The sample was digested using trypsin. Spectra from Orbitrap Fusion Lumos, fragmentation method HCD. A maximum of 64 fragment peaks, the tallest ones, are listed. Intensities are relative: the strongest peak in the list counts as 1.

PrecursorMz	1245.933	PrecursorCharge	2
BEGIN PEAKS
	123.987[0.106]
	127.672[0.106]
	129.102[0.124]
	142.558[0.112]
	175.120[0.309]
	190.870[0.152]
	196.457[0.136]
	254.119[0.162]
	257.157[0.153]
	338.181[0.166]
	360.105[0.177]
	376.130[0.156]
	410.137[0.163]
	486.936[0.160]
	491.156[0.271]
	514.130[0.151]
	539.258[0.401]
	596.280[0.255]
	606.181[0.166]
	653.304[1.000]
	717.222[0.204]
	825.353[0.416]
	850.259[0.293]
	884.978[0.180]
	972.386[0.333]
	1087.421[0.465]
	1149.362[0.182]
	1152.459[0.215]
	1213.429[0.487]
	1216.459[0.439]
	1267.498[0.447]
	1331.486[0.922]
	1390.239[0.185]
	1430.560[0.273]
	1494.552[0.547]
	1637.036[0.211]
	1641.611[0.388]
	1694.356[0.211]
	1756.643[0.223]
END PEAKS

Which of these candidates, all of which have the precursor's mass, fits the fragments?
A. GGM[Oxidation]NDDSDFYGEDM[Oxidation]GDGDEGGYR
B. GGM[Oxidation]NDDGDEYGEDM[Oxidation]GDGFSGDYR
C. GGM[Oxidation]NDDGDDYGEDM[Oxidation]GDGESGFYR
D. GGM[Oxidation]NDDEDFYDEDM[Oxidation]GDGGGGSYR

Option D: GGM[Oxidation]NDDEDFYDEDM[Oxidation]GDGGGGSYR. Looking at matched b and y ions, we get 5 for A, 5 for B, 5 for C and 17 for D.

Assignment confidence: firm
Annotation: 175.120 (y1); 338.181 (y2); 360.105 (internal-DDE); 376.130 (b4); 491.156 (b5); 539.258 (y5); 596.280 (y6); 606.181 (b6); 653.304 (y7); 717.222 (b7-18); 825.353 (y9); 850.259 (b8); 972.386 (y10); 1087.421 (y11); 1152.459 (y12-64); 1216.459 (y12); 1331.486 (y13); 1430.560 (y14-64); 1494.552 (y14); 1641.611 (y15); 1756.643 (y16)